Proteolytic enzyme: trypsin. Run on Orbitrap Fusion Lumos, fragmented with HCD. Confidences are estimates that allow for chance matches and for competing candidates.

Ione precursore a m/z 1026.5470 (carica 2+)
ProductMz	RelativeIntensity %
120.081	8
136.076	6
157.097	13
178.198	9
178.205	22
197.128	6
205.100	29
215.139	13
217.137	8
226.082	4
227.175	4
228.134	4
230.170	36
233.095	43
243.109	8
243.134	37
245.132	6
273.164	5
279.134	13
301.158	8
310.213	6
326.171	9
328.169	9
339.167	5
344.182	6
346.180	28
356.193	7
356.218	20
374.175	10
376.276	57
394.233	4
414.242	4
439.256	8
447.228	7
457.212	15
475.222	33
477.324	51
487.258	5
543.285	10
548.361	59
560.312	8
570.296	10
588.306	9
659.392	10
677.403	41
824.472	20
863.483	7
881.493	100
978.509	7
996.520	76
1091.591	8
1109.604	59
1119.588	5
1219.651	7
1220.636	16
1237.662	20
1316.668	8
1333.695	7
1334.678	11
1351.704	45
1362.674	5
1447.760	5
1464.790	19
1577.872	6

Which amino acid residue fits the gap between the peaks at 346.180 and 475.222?
The peaks are 129.042 apart, matching glutamate (E) with residue mass 129.043.

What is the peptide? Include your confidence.
TMLELLNQLDGFEATK[+229.1629]
How sure: 0.99
Competing matches: none found

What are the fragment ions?
376.28 [y1] | 477.32 [y2] | 548.36 [y3] | 677.40 [y4] | 824.47 [y5] | 881.49 [y6] | 996.52 [y7] | 1109.60 [y8] | 1237.66 [y9] | 1351.70 [y10] | 1464.79 [y11] | 1577.87 [y12] | 233.10 [b2] | 346.18 [b3] | 475.22 [b4] | 588.31 [b5] | 659.39 [y4-H2O] | 863.48 [y6-H2O] | 978.51 [y7-H2O] | 1091.59 [y8-H2O] | 1219.65 [y9-H2O] | 1220.64 [y9-NH3] | 1333.70 [y10-H2O] | 1334.68 [y10-NH3] | 1447.76 [y11-NH3] | 328.17 [b3-H2O] | 457.21 [b4-H2O] | 570.30 [b5-H2O] | 205.10 [a2] | 447.23 [a4] | 560.31 [a5] | 215.14 [internal LE-CO] | 217.14 [internal ML-CO] | 227.18 [internal LL] | 228.13 [internal LN] | 243.11 [internal NQ] | 243.13 [internal LE] | 245.13 [internal ML] | 356.19 [internal LNQ] | 356.22 [internal LEL] | 374.18 [internal MLE] | 487.26 [internal MLEL] | 120.08 [F immonium] | 230.17 [whole tag]